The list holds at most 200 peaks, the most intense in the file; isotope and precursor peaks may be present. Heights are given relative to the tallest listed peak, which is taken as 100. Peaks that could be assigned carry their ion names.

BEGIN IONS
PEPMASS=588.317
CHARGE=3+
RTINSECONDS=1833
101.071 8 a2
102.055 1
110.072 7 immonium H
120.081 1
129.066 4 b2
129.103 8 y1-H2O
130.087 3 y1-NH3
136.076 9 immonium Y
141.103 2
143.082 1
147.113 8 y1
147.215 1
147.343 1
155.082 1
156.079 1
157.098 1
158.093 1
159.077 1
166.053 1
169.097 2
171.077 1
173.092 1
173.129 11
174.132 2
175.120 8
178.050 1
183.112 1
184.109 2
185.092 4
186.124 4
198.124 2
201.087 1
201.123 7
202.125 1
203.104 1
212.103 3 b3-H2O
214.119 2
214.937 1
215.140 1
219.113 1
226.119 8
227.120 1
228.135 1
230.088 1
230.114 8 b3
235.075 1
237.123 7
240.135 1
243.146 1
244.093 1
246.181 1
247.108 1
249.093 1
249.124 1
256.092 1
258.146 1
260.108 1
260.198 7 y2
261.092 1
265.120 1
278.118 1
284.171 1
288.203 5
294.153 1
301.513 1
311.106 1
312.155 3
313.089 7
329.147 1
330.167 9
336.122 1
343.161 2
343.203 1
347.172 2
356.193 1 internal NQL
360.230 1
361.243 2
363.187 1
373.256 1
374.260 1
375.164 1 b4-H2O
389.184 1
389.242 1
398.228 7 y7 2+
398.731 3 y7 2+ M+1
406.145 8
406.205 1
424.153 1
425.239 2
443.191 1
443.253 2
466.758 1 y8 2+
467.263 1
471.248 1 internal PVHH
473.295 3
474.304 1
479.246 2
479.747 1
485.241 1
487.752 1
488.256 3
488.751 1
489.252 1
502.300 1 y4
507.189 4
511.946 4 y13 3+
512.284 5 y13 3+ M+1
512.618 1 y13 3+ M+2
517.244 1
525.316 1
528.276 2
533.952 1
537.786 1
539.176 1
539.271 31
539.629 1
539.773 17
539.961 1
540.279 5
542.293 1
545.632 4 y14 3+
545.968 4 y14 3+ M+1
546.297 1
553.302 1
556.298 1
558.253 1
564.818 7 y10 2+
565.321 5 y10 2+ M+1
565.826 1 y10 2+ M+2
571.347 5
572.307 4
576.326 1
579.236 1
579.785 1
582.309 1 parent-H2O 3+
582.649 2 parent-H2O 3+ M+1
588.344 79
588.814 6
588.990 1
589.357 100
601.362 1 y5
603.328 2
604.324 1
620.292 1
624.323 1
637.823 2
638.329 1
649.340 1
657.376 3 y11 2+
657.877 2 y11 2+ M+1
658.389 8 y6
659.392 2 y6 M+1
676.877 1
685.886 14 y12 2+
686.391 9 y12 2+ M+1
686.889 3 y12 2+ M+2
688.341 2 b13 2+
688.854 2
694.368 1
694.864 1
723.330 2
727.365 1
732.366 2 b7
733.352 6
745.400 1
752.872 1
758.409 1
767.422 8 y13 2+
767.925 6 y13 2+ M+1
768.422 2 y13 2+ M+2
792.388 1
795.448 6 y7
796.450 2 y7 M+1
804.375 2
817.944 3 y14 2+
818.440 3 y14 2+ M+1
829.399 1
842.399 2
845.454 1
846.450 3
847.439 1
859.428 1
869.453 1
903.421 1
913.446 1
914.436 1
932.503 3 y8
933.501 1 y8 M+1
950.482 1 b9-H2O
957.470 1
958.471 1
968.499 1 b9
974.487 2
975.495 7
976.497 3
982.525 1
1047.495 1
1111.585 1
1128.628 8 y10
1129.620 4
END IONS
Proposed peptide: GATYGK(cam)PVHHGVNQLK
Est. probability: 0.65
Next best: GATYGK(cam)PVHHGVNQIK (0.25)
Precursor neutral mass: 1761.929 Da

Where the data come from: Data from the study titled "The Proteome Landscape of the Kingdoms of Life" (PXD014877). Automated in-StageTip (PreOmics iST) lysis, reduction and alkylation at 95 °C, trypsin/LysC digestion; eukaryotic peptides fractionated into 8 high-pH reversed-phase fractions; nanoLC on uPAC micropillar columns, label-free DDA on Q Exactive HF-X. Cleaved with trypsin. Ion dissociation was performed by HCD.